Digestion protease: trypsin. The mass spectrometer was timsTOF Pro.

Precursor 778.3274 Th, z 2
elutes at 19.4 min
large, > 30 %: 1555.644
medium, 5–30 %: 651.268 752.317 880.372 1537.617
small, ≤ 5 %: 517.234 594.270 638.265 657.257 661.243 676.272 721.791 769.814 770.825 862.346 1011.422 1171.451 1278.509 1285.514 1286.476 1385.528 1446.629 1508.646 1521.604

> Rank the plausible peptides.
1. LGVDC(+57.02)MQTGSNDMK 0.99

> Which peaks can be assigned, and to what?
- prec+, 1555.644
- y8+, 880.372
- y7+, 752.317
- y6+, 651.268
- y12+, 1385.528
- y11+, 1286.476
- y10+, 1171.451
- y9+, 1011.422
- prec-NH3++, 769.814
- y13++, 721.791
- b12+, 1278.509
- b6+, 676.272